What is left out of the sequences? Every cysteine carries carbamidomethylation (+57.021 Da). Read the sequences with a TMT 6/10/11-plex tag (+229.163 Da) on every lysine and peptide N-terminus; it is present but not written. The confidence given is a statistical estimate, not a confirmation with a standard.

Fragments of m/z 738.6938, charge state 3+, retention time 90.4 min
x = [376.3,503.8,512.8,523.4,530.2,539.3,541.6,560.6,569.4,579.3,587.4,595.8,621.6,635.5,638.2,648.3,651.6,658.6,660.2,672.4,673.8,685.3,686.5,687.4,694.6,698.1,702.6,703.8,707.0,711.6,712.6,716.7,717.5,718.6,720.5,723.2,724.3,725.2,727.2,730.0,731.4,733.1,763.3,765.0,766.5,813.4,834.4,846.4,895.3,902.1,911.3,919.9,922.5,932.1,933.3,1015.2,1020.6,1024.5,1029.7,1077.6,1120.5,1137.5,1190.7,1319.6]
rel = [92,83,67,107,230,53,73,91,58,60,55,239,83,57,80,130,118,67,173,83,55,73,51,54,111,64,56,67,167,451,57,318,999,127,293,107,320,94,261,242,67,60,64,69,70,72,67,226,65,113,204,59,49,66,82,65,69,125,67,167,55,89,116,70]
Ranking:
- DVEM[+15.9949]GNSVIEENEM[+15.9949]K	secure
Modified residues: oxidation on M4 and oxidation on M14 | Molecular formula: C85[13C]8H154N20[15N]2O35S2 | Intensity explained: 29% | Bonds covered: 7 of 14 | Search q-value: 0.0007 | Protein match: Excitatory amino acid transporter 1 (Slc1a3, P56564) | Precursor neutral mass: 2213.060 Da | Order not fixed by the main ion series: D1-M4, G5-V8, N12-E13
Ion assignments: 376.3 [y1], 523.4 [y2], 766.5 [y4], 1024.5 [y6], 512.8 [y6^2], 1137.5 [y7], 569.4 [y7^2], 720.5 [b4], 1077.6 [b8], 539.3 [b8^2], 1190.7 [b9], 595.8 [b9^2], 1319.6 [b10], 660.2 [b10^2], 846.4 [b13^2], 919.9 [b14^2], 530.2 [b8-H2O^2], 651.6 [b10-H2O^2]

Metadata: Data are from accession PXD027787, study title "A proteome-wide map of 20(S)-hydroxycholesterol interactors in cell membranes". This one is from Mus musculus. Sample details: strain: NIH3T3; material: cell lysate; extract: biotinylated 20(S)-hydroxycholesterol probe pulldown; method: TMT6plex labelling, real-time search. The sample was digested using trypsin. Fragmented using CID. Low-resolution MS/MS; allow 0.5 m/z on fragment masses.